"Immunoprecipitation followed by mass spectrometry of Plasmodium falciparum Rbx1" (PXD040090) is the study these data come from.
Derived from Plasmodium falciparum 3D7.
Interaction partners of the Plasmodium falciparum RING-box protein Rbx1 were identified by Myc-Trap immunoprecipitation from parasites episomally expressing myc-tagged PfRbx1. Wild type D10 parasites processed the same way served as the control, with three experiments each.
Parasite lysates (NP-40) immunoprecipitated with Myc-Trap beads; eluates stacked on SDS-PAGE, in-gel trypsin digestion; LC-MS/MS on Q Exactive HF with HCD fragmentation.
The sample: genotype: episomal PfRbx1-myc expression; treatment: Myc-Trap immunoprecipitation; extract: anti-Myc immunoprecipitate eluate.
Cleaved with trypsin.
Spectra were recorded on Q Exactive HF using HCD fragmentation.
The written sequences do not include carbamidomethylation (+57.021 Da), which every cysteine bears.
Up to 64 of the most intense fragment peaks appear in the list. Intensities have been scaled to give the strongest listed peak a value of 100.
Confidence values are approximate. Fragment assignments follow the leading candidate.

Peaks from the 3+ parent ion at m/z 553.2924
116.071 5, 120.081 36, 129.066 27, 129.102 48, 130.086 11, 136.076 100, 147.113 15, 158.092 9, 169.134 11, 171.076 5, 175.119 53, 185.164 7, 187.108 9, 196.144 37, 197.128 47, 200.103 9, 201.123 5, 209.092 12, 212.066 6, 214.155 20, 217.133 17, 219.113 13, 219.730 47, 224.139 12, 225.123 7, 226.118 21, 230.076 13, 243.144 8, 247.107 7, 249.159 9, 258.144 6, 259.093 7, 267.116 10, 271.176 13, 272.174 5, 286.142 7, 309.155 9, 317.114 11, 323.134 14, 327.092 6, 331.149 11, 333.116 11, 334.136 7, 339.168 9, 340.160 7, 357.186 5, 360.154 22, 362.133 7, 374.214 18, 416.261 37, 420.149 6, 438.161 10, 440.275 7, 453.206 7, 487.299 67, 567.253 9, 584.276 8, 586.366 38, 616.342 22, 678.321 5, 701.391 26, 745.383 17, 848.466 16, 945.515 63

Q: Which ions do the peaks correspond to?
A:
175.119,y1+
416.261,y4+
487.299,y5+
586.366,y6+
701.391,y7+
848.466,y8+
945.515,y9+
357.186,b6++
158.092,y1-NH3+
271.176,y2-NH3+
224.139,b2-H2O+
225.123,b2-NH3+
339.168,b3-H2O+
453.206,b4-H2O+
567.253,b5-H2O+
214.155,a2+
200.103,internal-AGA
360.154,internal-PFD
120.081,immonium F

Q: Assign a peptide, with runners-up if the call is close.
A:
#1 QIDNNKPFDVAGAIR | high, 99%